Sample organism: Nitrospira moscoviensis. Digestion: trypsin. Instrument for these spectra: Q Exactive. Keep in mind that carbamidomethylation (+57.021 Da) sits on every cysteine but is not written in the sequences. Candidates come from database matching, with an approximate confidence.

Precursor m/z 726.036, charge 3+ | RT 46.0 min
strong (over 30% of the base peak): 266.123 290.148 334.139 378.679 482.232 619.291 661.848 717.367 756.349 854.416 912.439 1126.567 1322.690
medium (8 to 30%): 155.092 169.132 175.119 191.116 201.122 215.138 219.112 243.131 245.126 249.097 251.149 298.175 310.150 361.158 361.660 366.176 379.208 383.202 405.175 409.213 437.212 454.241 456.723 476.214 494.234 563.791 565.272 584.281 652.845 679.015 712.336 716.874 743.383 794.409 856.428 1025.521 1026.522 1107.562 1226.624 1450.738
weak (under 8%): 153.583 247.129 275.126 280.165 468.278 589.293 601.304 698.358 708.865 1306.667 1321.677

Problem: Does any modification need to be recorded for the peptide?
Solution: Modifications to report: none.

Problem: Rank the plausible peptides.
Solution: {"AAFADLHQPVTLGVHHGSYR": "very high, 98%"}

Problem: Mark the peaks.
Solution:
mz,ion
175.119,y1
191.116,internal-AF-CO
201.122,internal-VT
215.138,internal-TL
219.112,internal-AF
247.129,internal-HH-CO
251.149,internal-LH
266.123,internal-HQ
275.126,internal-HH
280.165,internal-PVT-H2O
290.148,b3
298.175,internal-PVT
310.150,y5²⁺
334.139,internal-FAD
366.176,internal-DLH
378.679,y6²⁺
379.208,internal-LHQ
405.175,internal-AFAD
437.212,internal-ADLH
456.723,y8²⁺
468.278,internal-PVTLG
476.214,b5
482.232,y4
494.234,internal-DLHQ
563.791,y10²⁺
589.293,b6
619.291,y5
652.845,y12-H2O²⁺
661.848,y12²⁺
716.874,y13-H2O²⁺
717.367,y13-NH3²⁺
756.349,y6
794.409,y14²⁺
854.416,b8
912.439,y8
1025.521,y9
1026.522,y9 isotope
1126.567,y10
1321.677,b13
1322.690,y12
1450.738,y13

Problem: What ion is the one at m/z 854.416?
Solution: Ion: b8. m/z: 854.416. Corresponds to the first 8 residues (AAFADLHQ), charge 1+.

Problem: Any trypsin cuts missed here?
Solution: Zero missed sites.

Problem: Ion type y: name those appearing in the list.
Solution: y1, y4, y5, y6, y8, y9, y10, y12, y13 and y14.